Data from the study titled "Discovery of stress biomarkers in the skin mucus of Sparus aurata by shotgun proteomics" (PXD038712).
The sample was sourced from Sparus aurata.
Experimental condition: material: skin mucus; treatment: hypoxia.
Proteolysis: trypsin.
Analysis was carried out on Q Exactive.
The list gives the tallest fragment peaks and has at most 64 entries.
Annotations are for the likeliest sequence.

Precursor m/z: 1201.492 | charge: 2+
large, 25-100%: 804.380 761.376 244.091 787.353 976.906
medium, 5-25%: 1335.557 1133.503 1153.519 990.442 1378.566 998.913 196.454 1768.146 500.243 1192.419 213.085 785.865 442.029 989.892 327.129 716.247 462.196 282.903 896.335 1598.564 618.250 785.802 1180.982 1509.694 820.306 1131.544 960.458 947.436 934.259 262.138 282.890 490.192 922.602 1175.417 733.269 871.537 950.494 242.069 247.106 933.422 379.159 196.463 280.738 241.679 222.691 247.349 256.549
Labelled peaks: 262.14 is y2 +DK; 804.38 is y8; 933.42 is y9 +E; 990.44 is y10 +G; 1378.57 is y14; 244.09 is b3 +GGE; 733.27 is b7; 896.34 is b8 +Y; 1598.56 is b15; 787.35 is y8-NH3; 989.89 is y19-NH3++; 716.25 is b7-NH3; 327.13 is int PDN; 379.16 is int YQS; 490.19 is int YPDN; 618.25 is int PDNYQ
Ranking:
#1 GGEYPDNYQSDGEGEPGSGSR[Deamidated]DK (40%)
#2 none of these (60%)
Neutral mass: 2400.969 Da